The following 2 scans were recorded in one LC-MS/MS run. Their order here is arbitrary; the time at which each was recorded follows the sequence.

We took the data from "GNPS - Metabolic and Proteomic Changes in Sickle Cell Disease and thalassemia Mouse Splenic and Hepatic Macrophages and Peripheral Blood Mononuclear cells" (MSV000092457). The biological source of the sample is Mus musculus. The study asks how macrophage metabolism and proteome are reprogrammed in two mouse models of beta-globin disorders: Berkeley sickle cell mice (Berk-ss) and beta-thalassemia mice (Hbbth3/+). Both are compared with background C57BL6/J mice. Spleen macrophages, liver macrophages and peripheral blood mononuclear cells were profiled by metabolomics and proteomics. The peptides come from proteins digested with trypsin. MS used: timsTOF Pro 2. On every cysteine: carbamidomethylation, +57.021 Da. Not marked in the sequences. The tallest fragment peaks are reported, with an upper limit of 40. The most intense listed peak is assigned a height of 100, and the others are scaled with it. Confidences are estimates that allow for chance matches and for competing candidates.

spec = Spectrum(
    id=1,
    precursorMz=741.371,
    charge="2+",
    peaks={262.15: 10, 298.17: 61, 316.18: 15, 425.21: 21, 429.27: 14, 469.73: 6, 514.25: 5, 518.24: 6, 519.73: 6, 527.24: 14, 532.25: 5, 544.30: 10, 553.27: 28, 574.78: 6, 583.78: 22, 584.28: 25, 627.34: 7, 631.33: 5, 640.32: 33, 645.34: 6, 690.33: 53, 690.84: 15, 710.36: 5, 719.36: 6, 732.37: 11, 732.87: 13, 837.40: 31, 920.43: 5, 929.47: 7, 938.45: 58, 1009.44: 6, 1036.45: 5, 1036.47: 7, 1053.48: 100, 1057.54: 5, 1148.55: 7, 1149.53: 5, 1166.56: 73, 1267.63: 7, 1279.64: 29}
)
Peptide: TTIIDTFHQYSR
Reliability: 99%
Next best: none close
Peaks accounted for:
y2	262.15
b3-H2O	298.17
b3	316.18
y3	425.21
b4	429.27
y7^2	469.73
y8-H2O^2	518.24
y8^2	527.24
b5	544.30
y4	553.27
y9-H2O^2	574.78
y9^2	583.78
y9^2 13C	584.28
b6-H2O	627.34
y10-H2O^2	631.33
y10^2	640.32
b6	645.34
y5	690.33
y11^2	690.84
precursor-H2O^2	732.37
precursor-NH3^2	732.87
y6	837.40
y7-H2O	920.43
b8	929.47
y7	938.45
y8-NH3	1036.45
y8	1053.48
b9	1057.54
y9-H2O	1148.55
y9-NH3	1149.53
y9	1166.56
y10	1279.64
tR = 34.4 min

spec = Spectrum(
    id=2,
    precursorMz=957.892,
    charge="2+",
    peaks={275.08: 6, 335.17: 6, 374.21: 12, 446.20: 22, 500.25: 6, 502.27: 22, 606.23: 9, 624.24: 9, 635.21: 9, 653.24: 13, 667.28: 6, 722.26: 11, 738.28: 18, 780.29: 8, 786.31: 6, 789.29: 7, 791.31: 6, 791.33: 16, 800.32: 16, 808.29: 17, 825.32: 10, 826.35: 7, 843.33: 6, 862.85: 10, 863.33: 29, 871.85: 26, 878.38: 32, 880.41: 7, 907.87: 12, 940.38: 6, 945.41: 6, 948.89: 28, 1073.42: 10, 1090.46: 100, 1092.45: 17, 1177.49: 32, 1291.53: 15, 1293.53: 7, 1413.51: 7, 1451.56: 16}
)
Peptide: TAGSFCNSPDSCEQQAR
Reliability: 99%
Next best: none close
Peaks accounted for:
y3	374.21
b5-H2O	446.20
y4	502.27
b6-H2O	606.23
b6	624.24
b7	738.28
y13-NH3^2	791.31
y6	791.33
b8-NH3	808.29
b8	825.32
y14^2	843.33
y15-H2O^2	862.85
y15-NH3^2	863.33
y15^2	871.85
y7	878.38
precursor-H2O^2	948.89
y9-NH3	1073.42
y9	1090.46
y10	1177.49
y11	1291.53
b13	1413.51
y12	1451.56
tR = 12.4 min